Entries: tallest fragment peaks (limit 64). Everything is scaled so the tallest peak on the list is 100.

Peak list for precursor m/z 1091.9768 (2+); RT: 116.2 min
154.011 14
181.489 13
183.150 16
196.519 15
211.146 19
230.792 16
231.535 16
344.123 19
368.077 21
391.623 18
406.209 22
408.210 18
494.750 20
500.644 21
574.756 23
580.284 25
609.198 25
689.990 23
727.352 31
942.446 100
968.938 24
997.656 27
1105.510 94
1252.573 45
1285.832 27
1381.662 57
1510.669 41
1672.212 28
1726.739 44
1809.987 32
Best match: MDPLSEEEFYSQFYNQR
P(correct): 0.99
Modifications: none | Molecular formula: C97H135N23O33S | Calculated mass: 2181.9313 Da | Error: +3.5 ppm | Intensity explained: 51% | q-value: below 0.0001 | Protein match: DNA dC->dU-editing enzyme APOBEC-3 (Apobec3, Q99J72) | Location: 244-260 | Taxon: Mus musculus | Residues whose order the peaks leave open: M1-D2, S5-E6, S11-Q12, Y14-R17
Marked peaks: [(183.150, "internal-PL-CO"), (211.146, "internal-PL"), (344.123, "b3"), (580.284, "y4"), (727.352, "y5"), (942.446, "y7"), (968.938, "y15++"), (1105.510, "y8"), (1252.573, "y9"), (1510.669, "y11"), (1726.739, "y13")]

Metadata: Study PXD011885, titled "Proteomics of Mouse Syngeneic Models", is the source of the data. In terms of species, the sample is from Mus musculus. The sample: strain: EL4; tumor type: T cell lymphoma; extract: membrane-enriched fraction. Digestion of the proteins employed trypsin. Run on Q Exactive, fragmented with HCD.